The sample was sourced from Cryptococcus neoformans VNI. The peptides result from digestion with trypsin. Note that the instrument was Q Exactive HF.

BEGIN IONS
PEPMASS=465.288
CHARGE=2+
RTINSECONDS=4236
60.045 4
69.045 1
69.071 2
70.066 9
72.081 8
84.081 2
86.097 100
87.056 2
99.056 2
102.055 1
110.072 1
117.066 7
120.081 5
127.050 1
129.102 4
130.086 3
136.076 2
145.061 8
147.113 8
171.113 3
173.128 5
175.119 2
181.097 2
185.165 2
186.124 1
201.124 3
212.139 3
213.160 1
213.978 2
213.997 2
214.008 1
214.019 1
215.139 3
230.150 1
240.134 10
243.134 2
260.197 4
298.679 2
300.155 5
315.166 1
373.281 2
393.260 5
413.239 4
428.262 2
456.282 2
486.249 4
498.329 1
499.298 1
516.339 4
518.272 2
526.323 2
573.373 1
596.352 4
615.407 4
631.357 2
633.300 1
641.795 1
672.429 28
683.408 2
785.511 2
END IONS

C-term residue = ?
Lysine [K].

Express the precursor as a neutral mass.
928.561 Da, where the mass equals 2 times (m/z − 1.00728).

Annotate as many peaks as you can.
{"147.113": "y1 +K", "260.197": "y2 +L", "373.281": "y3 +I", "516.339": "y4 +E[Methyl]", "615.407": "y5 +V", "672.429": "y6 +G", "785.511": "y7 +I", "393.260": "y7++", "145.061": "b2 +GS", "315.166": "b4 +IG", "129.102": "y1-H2O", "130.086": "y1-NH3", "498.329": "y4-H2O", "428.262": "y8-NH3++", "127.050": "b2-H2O", "240.134": "b3-H2O", "117.066": "a2", "230.150": "a3", "456.282": "p-H2O++", "171.113": "internal-IG", "173.128": "internal-SI-CO", "201.124": "internal-SI", "215.139": "internal-VE[Methyl]-CO", "243.134": "internal-VE[Methyl]", "300.155": "internal-GVE[Methyl]", "413.239": "internal-IGVE[Methyl]", "60.045": "immonium S", "72.081": "immonium V", "84.081": "immonium K-NH3", "86.097": "immonium L/I"}

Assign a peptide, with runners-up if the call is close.
#1 GSIGVE[Methyl]ILK [fairly confident, 90%]

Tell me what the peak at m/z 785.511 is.
m/z 785.511: y7, the last 7 residues (IGVEILK), charge 1+.

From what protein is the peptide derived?
Fatty acid synthase subunit alpha, fungi type (CNAG_02100, J9VSX5), residues 261 to 269.

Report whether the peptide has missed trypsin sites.
Zero.

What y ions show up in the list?
y1, y2, y3, y4, y5, y6 and y7.